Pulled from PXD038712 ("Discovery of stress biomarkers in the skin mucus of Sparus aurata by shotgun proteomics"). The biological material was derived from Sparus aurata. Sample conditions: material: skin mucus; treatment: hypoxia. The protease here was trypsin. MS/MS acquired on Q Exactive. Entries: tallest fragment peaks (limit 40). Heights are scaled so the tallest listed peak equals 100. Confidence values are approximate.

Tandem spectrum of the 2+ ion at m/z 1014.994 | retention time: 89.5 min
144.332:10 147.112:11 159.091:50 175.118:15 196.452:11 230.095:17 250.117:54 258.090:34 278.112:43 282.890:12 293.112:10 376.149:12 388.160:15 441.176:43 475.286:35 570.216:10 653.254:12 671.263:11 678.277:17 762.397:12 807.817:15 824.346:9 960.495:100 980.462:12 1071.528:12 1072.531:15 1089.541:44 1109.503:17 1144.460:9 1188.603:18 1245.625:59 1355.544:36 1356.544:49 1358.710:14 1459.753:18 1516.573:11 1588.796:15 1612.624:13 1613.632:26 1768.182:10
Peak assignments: 147.112 [y1] | 475.286 [y4] | 762.397 [y7] | 960.495 [y9] | 1089.541 [y10] | 1188.603 [y11] | 1245.625 [y12] | 1358.710 [y13] | 1459.753 [y14] | 1588.796 [y15] | 278.112 [b2] | 441.176 [b3] | 570.216 [b4] | 671.263 [b5] | 1071.528 [y10-18] | 653.254 [b5-18] | 824.346 [b7-17] | 250.117 [a2] | 293.112 [int. YE] | 1072.531 [y10-18 isotope]
Top hit: NYYETLGVEPTATDSQIK 99%
Mods: none; Molecular formula: C89H137N21O33; Intensity explained: 58%; Backbone bonds with an ion: 11 of 17; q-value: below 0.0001; Protein: DnaJ homolog subfamily B member 9 (LOC115583652, A0A671Y6V4); Protein positions: 34-51; Measured neutral mass: 2027.973 Da; Stretches of unproven order: N1-Y2, P10-T11, A12-D14, S15-I17